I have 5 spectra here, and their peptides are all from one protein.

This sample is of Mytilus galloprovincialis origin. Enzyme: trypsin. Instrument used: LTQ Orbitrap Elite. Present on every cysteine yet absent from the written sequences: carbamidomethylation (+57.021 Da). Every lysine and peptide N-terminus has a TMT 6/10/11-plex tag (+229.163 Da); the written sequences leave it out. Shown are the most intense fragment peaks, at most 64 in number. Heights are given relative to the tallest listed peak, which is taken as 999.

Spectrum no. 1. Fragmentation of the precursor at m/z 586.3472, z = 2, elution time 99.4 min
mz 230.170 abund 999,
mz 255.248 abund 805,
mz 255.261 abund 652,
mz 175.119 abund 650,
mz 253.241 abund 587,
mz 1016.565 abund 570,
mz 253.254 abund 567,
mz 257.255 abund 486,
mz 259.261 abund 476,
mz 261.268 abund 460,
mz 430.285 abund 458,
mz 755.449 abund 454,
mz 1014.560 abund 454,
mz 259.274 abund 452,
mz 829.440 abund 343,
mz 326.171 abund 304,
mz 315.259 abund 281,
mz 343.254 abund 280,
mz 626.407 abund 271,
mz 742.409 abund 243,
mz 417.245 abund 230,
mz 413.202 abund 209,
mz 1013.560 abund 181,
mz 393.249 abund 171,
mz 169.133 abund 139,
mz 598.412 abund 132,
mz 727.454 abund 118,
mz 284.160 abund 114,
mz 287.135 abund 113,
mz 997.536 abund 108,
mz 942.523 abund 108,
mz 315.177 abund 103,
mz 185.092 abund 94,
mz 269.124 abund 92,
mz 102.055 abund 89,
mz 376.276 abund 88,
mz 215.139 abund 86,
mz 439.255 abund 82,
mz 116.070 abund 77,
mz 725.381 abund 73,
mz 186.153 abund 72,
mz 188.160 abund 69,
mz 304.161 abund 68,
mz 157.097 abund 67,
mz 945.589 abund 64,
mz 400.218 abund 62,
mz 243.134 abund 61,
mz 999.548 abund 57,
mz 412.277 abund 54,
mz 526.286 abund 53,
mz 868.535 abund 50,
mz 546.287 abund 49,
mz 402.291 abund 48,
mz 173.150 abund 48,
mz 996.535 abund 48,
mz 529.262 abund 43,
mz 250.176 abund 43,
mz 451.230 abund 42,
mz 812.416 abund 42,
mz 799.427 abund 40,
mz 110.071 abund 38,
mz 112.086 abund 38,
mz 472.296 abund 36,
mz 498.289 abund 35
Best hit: ISPVELER 0.99
What each peak is:
mz 230.170 abund 999 <intact tag>,
mz 255.248 abund 805 <?>,
mz 255.261 abund 652 <?>,
mz 175.119 abund 650 <y1>,
mz 253.241 abund 587 <?>,
mz 1016.565 abund 570 <?>,
mz 253.254 abund 567 <?>,
mz 257.255 abund 486 <?>,
mz 259.261 abund 476 <?>,
mz 261.268 abund 460 <?>,
mz 430.285 abund 458 <b2>,
mz 755.449 abund 454 <b5>,
mz 1014.560 abund 454 <?>,
mz 259.274 abund 452 <?>,
mz 829.440 abund 343 <y7>,
mz 326.171 abund 304 <PVE internal>,
mz 315.259 abund 281 <a1>,
mz 343.254 abund 280 <b1>,
mz 626.407 abund 271 <b4>,
mz 742.409 abund 243 <y6>,
mz 417.245 abund 230 <y3>,
mz 413.202 abund 209 <SPVE internal>,
mz 1013.560 abund 181 <?>,
mz 393.249 abund 171 <?>,
mz 169.133 abund 139 <?>,
mz 598.412 abund 132 <a4>,
mz 727.454 abund 118 <a5>,
mz 284.160 abund 114 <SPV internal>,
mz 287.135 abund 113 <y2-17>,
mz 997.536 abund 108 <?>,
mz 942.523 abund 108 <?>,
mz 315.177 abund 103 <?>,
mz 185.092 abund 94 <?>,
mz 269.124 abund 92 <?>,
mz 102.055 abund 89 <E immonium>,
mz 376.276 abund 88 <?>,
mz 215.139 abund 86 <?>,
mz 439.255 abund 82 <PVEL internal>,
mz 116.070 abund 77 <?>,
mz 725.381 abund 73 <y6-17>,
mz 186.153 abund 72 <?>,
mz 188.160 abund 69 <?>,
mz 304.161 abund 68 <y2>,
mz 157.097 abund 67 <?>,
mz 945.589 abund 64 <?>,
mz 400.218 abund 62 <y3-17>,
mz 243.134 abund 61 <?>,
mz 999.548 abund 57 <?>,
mz 412.277 abund 54 <b2-18>,
mz 526.286 abund 53 <?>,
mz 868.535 abund 50 <b6>,
mz 546.287 abund 49 <y4>,
mz 402.291 abund 48 <a2>,
mz 173.150 abund 48 <?>,
mz 996.535 abund 48 <?>,
mz 529.262 abund 43 <y4-17>,
mz 250.176 abund 43 <?>,
mz 451.230 abund 42 <?>,
mz 812.416 abund 42 <y7-17>,
mz 799.427 abund 40 <?>,
mz 110.071 abund 38 <?>,
mz 112.086 abund 38 <R-17 immonium>,
mz 472.296 abund 36 <?>,
mz 498.289 abund 35 <?>

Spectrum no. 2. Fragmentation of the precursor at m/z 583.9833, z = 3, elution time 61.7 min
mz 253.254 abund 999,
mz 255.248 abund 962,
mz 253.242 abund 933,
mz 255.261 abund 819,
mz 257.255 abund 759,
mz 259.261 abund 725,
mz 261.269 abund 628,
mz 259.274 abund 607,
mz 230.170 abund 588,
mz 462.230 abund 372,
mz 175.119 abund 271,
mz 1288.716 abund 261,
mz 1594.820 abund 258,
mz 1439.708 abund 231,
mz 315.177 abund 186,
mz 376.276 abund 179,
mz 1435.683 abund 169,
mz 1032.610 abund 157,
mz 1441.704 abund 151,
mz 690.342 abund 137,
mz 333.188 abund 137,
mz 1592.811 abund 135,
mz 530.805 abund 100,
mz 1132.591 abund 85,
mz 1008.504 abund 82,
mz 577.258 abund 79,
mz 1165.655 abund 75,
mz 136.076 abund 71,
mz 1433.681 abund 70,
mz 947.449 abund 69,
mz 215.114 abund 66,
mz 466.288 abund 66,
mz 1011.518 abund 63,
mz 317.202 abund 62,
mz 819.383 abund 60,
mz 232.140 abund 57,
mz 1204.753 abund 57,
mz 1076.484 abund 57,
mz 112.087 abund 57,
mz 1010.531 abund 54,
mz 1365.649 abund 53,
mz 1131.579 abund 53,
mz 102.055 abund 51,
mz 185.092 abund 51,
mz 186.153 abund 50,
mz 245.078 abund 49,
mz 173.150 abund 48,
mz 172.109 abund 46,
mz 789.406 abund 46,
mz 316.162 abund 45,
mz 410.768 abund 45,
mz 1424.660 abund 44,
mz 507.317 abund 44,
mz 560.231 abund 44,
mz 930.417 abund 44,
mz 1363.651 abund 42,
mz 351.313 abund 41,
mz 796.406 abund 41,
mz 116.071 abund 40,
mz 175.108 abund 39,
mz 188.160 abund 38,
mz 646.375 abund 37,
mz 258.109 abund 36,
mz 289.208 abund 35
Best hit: SKEQEIDETGR 0.99
What each peak is:
mz 253.254 abund 999 <?>,
mz 255.248 abund 962 <?>,
mz 253.242 abund 933 <?>,
mz 255.261 abund 819 <?>,
mz 257.255 abund 759 <?>,
mz 259.261 abund 725 <?>,
mz 261.269 abund 628 <?>,
mz 259.274 abund 607 <?>,
mz 230.170 abund 588 <intact tag>,
mz 462.230 abund 372 <y4>,
mz 175.119 abund 271 <y1>,
mz 1288.716 abund 261 <b7>,
mz 1594.820 abund 258 <?>,
mz 1439.708 abund 231 <?>,
mz 315.177 abund 186 <y3-18>,
mz 376.276 abund 179 <?>,
mz 1435.683 abund 169 <?>,
mz 1032.610 abund 157 <?>,
mz 1441.704 abund 151 <?>,
mz 690.342 abund 137 <y6>,
mz 333.188 abund 137 <y3>,
mz 1592.811 abund 135 <?>,
mz 530.805 abund 100 <b5(2+)>,
mz 1132.591 abund 85 <?>,
mz 1008.504 abund 82 <?>,
mz 577.258 abund 79 <y5>,
mz 1165.655 abund 75 <?>,
mz 136.076 abund 71 <?>,
mz 1433.681 abund 70 <?>,
mz 947.449 abund 69 <y8>,
mz 215.114 abund 66 <y2-17>,
mz 466.288 abund 66 <b4(2+)>,
mz 1011.518 abund 63 <?>,
mz 317.202 abund 62 <b1>,
mz 819.383 abund 60 <y7>,
mz 232.140 abund 57 <y2>,
mz 1204.753 abund 57 <?>,
mz 1076.484 abund 57 <y9>,
mz 112.087 abund 57 <R-17 immonium>,
mz 1010.531 abund 54 <?>,
mz 1365.649 abund 53 <?>,
mz 1131.579 abund 53 <?>,
mz 102.055 abund 51 <E immonium>,
mz 185.092 abund 51 <?>,
mz 186.153 abund 50 <?>,
mz 245.078 abund 49 <?>,
mz 173.150 abund 48 <?>,
mz 172.109 abund 46 <?>,
mz 789.406 abund 46 <?>,
mz 316.162 abund 45 <y3-17>,
mz 410.768 abund 45 <?>,
mz 1424.660 abund 44 <?>,
mz 507.317 abund 44 <?>,
mz 560.231 abund 44 <y5-17>,
mz 930.417 abund 44 <y8-17>,
mz 1363.651 abund 42 <?>,
mz 351.313 abund 41 <?>,
mz 796.406 abund 41 <?>,
mz 116.071 abund 40 <?>,
mz 175.108 abund 39 <?>,
mz 188.160 abund 38 <?>,
mz 646.375 abund 37 <?>,
mz 258.109 abund 36 <?>,
mz 289.208 abund 35 <a1>

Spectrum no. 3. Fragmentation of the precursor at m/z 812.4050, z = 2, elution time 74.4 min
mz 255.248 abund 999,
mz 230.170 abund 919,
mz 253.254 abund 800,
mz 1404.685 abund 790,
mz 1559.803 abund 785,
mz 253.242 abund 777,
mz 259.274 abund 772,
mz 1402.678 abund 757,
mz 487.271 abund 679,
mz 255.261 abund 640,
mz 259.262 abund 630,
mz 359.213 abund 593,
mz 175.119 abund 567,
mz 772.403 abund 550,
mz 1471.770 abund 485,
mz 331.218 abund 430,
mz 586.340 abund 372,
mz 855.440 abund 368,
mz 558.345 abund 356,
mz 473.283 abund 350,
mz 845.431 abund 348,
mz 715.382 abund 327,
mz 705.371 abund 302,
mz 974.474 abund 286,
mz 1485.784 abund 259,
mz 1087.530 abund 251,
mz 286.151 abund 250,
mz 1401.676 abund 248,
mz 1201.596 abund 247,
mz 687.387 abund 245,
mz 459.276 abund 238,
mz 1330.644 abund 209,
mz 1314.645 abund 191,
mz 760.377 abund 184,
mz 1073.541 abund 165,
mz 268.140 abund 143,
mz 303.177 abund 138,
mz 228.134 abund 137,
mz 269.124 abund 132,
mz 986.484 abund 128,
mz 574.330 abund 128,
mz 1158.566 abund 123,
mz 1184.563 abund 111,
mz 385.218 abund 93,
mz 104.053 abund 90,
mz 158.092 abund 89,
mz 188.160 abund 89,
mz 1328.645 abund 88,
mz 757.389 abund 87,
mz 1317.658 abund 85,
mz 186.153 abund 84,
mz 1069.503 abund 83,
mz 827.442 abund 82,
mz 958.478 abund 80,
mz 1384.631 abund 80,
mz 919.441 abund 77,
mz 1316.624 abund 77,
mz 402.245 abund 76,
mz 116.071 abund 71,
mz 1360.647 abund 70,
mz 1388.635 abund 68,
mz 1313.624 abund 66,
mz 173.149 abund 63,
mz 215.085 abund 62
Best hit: EQVEGM[+15.9949]MTAVQR 0.99
What each peak is:
mz 255.248 abund 999 <?>,
mz 230.170 abund 919 <intact tag>,
mz 253.254 abund 800 <?>,
mz 1404.685 abund 790 <?>,
mz 1559.803 abund 785 <?>,
mz 253.242 abund 777 <?>,
mz 259.274 abund 772 <?>,
mz 1402.678 abund 757 <?>,
mz 487.271 abund 679 <b2>,
mz 255.261 abund 640 <?>,
mz 259.262 abund 630 <?>,
mz 359.213 abund 593 <b1>,
mz 175.119 abund 567 <y1>,
mz 772.403 abund 550 <b5>,
mz 1471.770 abund 485 <?>,
mz 331.218 abund 430 <a1>,
mz 586.340 abund 372 <b3>,
mz 855.440 abund 368 <b6-64>,
mz 558.345 abund 356 <a3>,
mz 473.283 abund 350 <y4>,
mz 845.431 abund 348 <y8-64>,
mz 715.382 abund 327 <b4>,
mz 705.371 abund 302 <y6>,
mz 974.474 abund 286 <y9-64>,
mz 1485.784 abund 259 <?>,
mz 1087.530 abund 251 <b8-64>,
mz 286.151 abund 250 <y2-17>,
mz 1401.676 abund 248 <?>,
mz 1201.596 abund 247 <y11-64>,
mz 687.387 abund 245 <a4>,
mz 459.276 abund 238 <a2>,
mz 1330.644 abund 209 <?>,
mz 1314.645 abund 191 <?>,
mz 760.377 abund 184 <?>,
mz 1073.541 abund 165 <y10-64>,
mz 268.140 abund 143 <?>,
mz 303.177 abund 138 <y2>,
mz 228.134 abund 137 <?>,
mz 269.124 abund 132 <?>,
mz 986.484 abund 128 <b7-64>,
mz 574.330 abund 128 <y5>,
mz 1158.566 abund 123 <b9-64>,
mz 1184.563 abund 111 <?>,
mz 385.218 abund 93 <y3-17>,
mz 104.053 abund 90 <M immonium>,
mz 158.092 abund 89 <y1-17>,
mz 188.160 abund 89 <?>,
mz 1328.645 abund 88 <?>,
mz 757.389 abund 87 <?>,
mz 1317.658 abund 85 <?>,
mz 186.153 abund 84 <?>,
mz 1069.503 abund 83 <?>,
mz 827.442 abund 82 <?>,
mz 958.478 abund 80 <?>,
mz 1384.631 abund 80 <?>,
mz 919.441 abund 77 <b6>,
mz 1316.624 abund 77 <?>,
mz 402.245 abund 76 <y3>,
mz 116.071 abund 71 <?>,
mz 1360.647 abund 70 <?>,
mz 1388.635 abund 68 <?>,
mz 1313.624 abund 66 <?>,
mz 173.149 abund 63 <?>,
mz 215.085 abund 62 <?>

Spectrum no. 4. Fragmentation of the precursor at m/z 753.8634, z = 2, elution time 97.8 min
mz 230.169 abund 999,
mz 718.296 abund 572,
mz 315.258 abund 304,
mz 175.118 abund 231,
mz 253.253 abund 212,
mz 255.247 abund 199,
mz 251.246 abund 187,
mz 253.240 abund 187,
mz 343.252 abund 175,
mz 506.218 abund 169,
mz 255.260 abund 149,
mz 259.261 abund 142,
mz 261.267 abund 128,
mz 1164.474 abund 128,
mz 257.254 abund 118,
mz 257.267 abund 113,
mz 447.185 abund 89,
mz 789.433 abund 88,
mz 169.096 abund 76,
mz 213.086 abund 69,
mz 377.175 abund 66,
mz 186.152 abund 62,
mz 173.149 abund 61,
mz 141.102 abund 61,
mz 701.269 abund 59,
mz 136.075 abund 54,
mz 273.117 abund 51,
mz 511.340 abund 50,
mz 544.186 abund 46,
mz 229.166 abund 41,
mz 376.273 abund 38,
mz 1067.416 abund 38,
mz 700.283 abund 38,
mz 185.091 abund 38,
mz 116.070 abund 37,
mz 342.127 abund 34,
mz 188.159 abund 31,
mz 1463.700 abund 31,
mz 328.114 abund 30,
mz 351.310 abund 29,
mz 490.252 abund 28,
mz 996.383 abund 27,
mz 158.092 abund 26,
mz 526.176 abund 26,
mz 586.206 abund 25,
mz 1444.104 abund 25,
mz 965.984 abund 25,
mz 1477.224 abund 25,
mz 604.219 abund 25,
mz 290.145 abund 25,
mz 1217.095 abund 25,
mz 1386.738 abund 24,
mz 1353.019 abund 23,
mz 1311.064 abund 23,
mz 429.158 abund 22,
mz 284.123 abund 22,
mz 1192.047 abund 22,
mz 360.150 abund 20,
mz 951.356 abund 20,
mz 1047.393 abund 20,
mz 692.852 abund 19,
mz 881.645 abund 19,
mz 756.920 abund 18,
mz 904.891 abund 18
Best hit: IPAYDPDESDR 0.99
What each peak is:
mz 230.169 abund 999 <intact tag>,
mz 718.296 abund 572 <y6>,
mz 315.258 abund 304 <a1>,
mz 175.118 abund 231 <y1>,
mz 253.253 abund 212 <?>,
mz 255.247 abund 199 <?>,
mz 251.246 abund 187 <?>,
mz 253.240 abund 187 <?>,
mz 343.252 abund 175 <b1>,
mz 506.218 abund 169 <y4>,
mz 255.260 abund 149 <?>,
mz 259.261 abund 142 <?>,
mz 261.267 abund 128 <?>,
mz 1164.474 abund 128 <y10>,
mz 257.254 abund 118 <?>,
mz 257.267 abund 113 <?>,
mz 447.185 abund 89 <PAYD internal>,
mz 789.433 abund 88 <b5>,
mz 169.096 abund 76 <?>,
mz 213.086 abund 69 <?>,
mz 377.175 abund 66 <y3>,
mz 186.152 abund 62 <?>,
mz 173.149 abund 61 <?>,
mz 141.102 abund 61 <?>,
mz 701.269 abund 59 <y6-17>,
mz 136.075 abund 54 <Y immonium>,
mz 273.117 abund 51 <y2-17>,
mz 511.340 abund 50 <b3>,
mz 544.186 abund 46 <PDESD internal>,
mz 229.166 abund 41 <?>,
mz 376.273 abund 38 <?>,
mz 1067.416 abund 38 <y9>,
mz 700.283 abund 38 <y6-18>,
mz 185.091 abund 38 <?>,
mz 116.070 abund 37 <?>,
mz 342.127 abund 34 <PDE internal>,
mz 188.159 abund 31 <?>,
mz 1463.700 abund 31 <?>,
mz 328.114 abund 30 <DPD internal>,
mz 351.310 abund 29 <?>,
mz 490.252 abund 28 <?>,
mz 996.383 abund 27 <y8>,
mz 158.092 abund 26 <y1-17>,
mz 526.176 abund 26 <?>,
mz 586.206 abund 25 <?>,
mz 1444.104 abund 25 <?>,
mz 965.984 abund 25 <?>,
mz 1477.224 abund 25 <?>,
mz 604.219 abund 25 <y5-17>,
mz 290.145 abund 25 <y2>,
mz 1217.095 abund 25 <?>,
mz 1386.738 abund 24 <?>,
mz 1353.019 abund 23 <?>,
mz 1311.064 abund 23 <?>,
mz 429.158 abund 22 <PDES internal>,
mz 284.123 abund 22 <?>,
mz 1192.047 abund 22 <?>,
mz 360.150 abund 20 <y3-17>,
mz 951.356 abund 20 <?>,
mz 1047.393 abund 20 <?>,
mz 692.852 abund 19 <?>,
mz 881.645 abund 19 <?>,
mz 756.920 abund 18 <?>,
mz 904.891 abund 18 <?>

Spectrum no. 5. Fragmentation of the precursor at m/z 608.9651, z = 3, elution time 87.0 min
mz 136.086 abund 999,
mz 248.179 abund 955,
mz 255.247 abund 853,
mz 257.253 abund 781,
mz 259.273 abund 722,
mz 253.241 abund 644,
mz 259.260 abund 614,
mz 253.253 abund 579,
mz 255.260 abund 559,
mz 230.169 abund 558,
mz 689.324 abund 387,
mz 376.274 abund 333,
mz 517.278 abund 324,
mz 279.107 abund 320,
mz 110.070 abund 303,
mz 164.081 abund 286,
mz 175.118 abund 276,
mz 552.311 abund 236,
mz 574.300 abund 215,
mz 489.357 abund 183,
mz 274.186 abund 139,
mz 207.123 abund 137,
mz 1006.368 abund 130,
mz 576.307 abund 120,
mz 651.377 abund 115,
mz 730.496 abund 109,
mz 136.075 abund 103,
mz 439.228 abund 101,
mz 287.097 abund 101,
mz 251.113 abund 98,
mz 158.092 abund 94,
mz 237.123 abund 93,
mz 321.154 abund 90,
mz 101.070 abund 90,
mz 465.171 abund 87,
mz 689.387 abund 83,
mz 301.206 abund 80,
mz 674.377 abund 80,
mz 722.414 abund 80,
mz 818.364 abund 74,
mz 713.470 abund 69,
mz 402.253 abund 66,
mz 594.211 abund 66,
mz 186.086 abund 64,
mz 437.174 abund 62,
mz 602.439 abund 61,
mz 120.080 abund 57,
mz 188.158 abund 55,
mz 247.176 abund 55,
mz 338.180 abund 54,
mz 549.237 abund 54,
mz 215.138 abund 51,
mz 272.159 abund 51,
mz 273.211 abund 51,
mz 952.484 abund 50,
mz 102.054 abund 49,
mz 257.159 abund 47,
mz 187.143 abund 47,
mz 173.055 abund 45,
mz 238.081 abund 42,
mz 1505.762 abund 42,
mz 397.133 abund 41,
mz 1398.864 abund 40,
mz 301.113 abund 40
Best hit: ATDGDQGDNAVITYR 0.99
What each peak is:
mz 136.086 abund 999 <?>,
mz 248.179 abund 955 <?>,
mz 255.247 abund 853 <?>,
mz 257.253 abund 781 <?>,
mz 259.273 abund 722 <?>,
mz 253.241 abund 644 <?>,
mz 259.260 abund 614 <?>,
mz 253.253 abund 579 <?>,
mz 255.260 abund 559 <?>,
mz 230.169 abund 558 <intact tag>,
mz 689.324 abund 387 <b5>,
mz 376.274 abund 333 <?>,
mz 517.278 abund 324 <b3>,
mz 279.107 abund 320 <?>,
mz 110.070 abund 303 <?>,
mz 164.081 abund 286 <?>,
mz 175.118 abund 276 <y1>,
mz 552.311 abund 236 <y4>,
mz 574.300 abund 215 <b4>,
mz 489.357 abund 183 <?>,
mz 274.186 abund 139 <?>,
mz 207.123 abund 137 <?>,
mz 1006.368 abund 130 <?>,
mz 576.307 abund 120 <?>,
mz 651.377 abund 115 <y5>,
mz 730.496 abund 109 <?>,
mz 136.075 abund 103 <Y immonium>,
mz 439.228 abund 101 <y3>,
mz 287.097 abund 101 <?>,
mz 251.113 abund 98 <?>,
mz 158.092 abund 94 <y1-17>,
mz 237.123 abund 93 <?>,
mz 321.154 abund 90 <y2-17>,
mz 101.070 abund 90 <Q immonium>,
mz 465.171 abund 87 <?>,
mz 689.387 abund 83 <?>,
mz 301.206 abund 80 <b1>,
mz 674.377 abund 80 <?>,
mz 722.414 abund 80 <y6>,
mz 818.364 abund 74 <?>,
mz 713.470 abund 69 <?>,
mz 402.253 abund 66 <b2>,
mz 594.211 abund 66 <?>,
mz 186.086 abund 64 <?>,
mz 437.174 abund 62 <?>,
mz 602.439 abund 61 <?>,
mz 120.080 abund 57 <?>,
mz 188.158 abund 55 <?>,
mz 247.176 abund 55 <?>,
mz 338.180 abund 54 <y2>,
mz 549.237 abund 54 <?>,
mz 215.138 abund 51 <?>,
mz 272.159 abund 51 <?>,
mz 273.211 abund 51 <a1>,
mz 952.484 abund 50 <?>,
mz 102.054 abund 49 <?>,
mz 257.159 abund 47 <?>,
mz 187.143 abund 47 <?>,
mz 173.055 abund 45 <?>,
mz 238.081 abund 42 <?>,
mz 1505.762 abund 42 <?>,
mz 397.133 abund 41 <?>,
mz 1398.864 abund 40 <?>,
mz 301.113 abund 40 <?>

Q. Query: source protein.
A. Cadherin EGF LAG seven-pass G-type receptor 1 (MGAL_10B058960, A0A8B6F1B6).